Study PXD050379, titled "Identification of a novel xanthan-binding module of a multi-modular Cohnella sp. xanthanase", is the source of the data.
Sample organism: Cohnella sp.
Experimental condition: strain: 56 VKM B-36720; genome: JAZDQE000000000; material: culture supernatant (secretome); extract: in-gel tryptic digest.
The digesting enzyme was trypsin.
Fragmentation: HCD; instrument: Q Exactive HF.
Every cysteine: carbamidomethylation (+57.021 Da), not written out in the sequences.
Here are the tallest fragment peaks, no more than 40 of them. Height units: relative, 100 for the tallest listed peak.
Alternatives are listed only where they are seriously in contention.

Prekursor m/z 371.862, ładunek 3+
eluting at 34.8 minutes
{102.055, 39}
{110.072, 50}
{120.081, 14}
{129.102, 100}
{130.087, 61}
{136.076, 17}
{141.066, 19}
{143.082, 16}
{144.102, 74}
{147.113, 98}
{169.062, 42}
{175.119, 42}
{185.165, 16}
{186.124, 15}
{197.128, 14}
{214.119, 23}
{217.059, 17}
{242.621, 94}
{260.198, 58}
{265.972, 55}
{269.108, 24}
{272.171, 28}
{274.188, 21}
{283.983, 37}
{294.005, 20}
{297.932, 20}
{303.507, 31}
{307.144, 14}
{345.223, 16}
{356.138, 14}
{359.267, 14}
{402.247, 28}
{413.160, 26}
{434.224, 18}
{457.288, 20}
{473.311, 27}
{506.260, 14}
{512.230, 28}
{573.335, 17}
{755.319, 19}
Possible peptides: {"SMHGVENVIK": 0.99}
PTMs: none | Chemical formula: C47H80N14O15S | Matched intensity: 41% | Source protein: 3-deoxy-7-phosphoheptulonate synthase (aroF, A0ABT6TCX7) | Neutral mass: 1112.564 Da | Order taken from the database: S1-H3
Identified fragments:
102.055: imm. E
110.072: imm. H
129.102: y1-18
130.087: y1-17
147.113: y1
260.198: y2
356.138: b3
359.267: y3
413.160: b4
473.311: y4
512.230: b5
755.319: b7